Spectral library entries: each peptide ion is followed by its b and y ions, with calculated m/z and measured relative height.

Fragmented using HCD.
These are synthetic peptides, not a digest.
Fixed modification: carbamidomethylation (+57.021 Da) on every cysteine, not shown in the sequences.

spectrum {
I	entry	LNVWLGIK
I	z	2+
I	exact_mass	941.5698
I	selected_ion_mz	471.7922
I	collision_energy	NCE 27
147.113 [0.488] = y1
228.134 [0.687] = b2
260.197 [0.177] = y2
317.218 [0.361] = y3
327.203 [0.083] = b3
430.302 [0.509] = y4
616.382 [0.763] = y5
715.450 [1.000] = y6
829.493 [0.729] = y7
}

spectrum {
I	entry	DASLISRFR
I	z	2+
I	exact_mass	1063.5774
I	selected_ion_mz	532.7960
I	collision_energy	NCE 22
175.119 [0.065] = y1
274.103 [0.030] = b3
322.187 [0.018] = y2
387.187 [0.031] = b4
439.764 [0.026] = y7²⁺
475.283 [1.000] = y8²⁺
500.271 [0.024] = b5
565.320 [0.025] = y4
678.405 [0.026] = y5
743.405 [0.022] = b7
890.473 [0.027] = b8
}

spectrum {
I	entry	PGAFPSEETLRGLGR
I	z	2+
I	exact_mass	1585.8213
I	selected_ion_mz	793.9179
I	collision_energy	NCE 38
155.081 [0.345] = b2
175.119 [0.227] = y1
226.119 [1.000] = b3
232.140 [0.023] = y2
373.187 [0.135] = b4
386.743 [0.035] = y7²⁺
402.246 [0.140] = y4
451.264 [0.052] = y8²⁺
607.828 [0.274] = y11²⁺
681.362 [0.103] = y12²⁺
716.881 [0.041] = y13²⁺
745.392 [0.131] = y14²⁺
901.521 [0.034] = y8
1117.596 [0.037] = y10
1214.649 [0.122] = y11
1412.717 [0.024] = b14
}

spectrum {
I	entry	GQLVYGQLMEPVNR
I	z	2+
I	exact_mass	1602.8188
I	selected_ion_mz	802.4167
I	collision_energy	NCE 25
175.119 [0.061] = y1
186.087 [0.361] = b2
289.162 [0.065] = y2
299.171 [0.688] = b3
388.230 [0.008] = y3
398.240 [0.269] = b4
485.283 [0.593] = y4
561.303 [0.133] = b5
603.800 [0.065] = y10²⁺
614.326 [0.256] = y5
618.325 [0.037] = b6
653.335 [0.061] = y11²⁺
709.877 [0.077] = y12²⁺
745.366 [0.363] = y6
746.383 [0.096] = b7
858.450 [0.243] = y7
859.467 [0.143] = b8
986.509 [0.117] = y8
990.508 [0.055] = b9
1043.530 [0.703] = y9
1119.550 [0.096] = b10
1206.594 [1.000] = y10
1305.662 [0.229] = y11
1315.672 [0.008] = b12
1418.746 [0.078] = y12
1429.714 [0.009] = b13
}

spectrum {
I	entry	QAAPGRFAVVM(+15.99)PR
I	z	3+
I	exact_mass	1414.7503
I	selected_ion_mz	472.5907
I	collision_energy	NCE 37
175.119 [0.242] = y1
200.103 [0.157] = b2
259.641 [0.056] = y4²⁺
271.140 [0.073] = b3
272.172 [0.479] = y2
419.207 [0.247] = y3
518.276 [0.508] = y4
524.790 [0.361] = y9²⁺
573.316 [1.000] = y10²⁺
608.835 [0.454] = y11²⁺
617.344 [0.168] = y5
644.353 [0.182] = y12²⁺
688.381 [0.100] = y6
835.449 [0.100] = y7
}

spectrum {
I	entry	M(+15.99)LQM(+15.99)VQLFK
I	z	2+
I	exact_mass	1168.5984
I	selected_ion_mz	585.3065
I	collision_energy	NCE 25
147.113 [0.342] = y1
261.127 [0.447] = b2
294.181 [0.440] = y2
389.185 [0.268] = b3
407.265 [0.329] = y3
455.247 [0.209] = y7²⁺
511.789 [0.070] = y8²⁺
535.324 [0.310] = y4
536.221 [0.096] = b4
634.392 [0.220] = y5
635.289 [0.138] = b5
763.348 [0.146] = b6
781.428 [0.521] = y6
876.432 [0.194] = b7
909.486 [1.000] = y7
1022.570 [0.130] = y8
1023.500 [0.155] = b8
}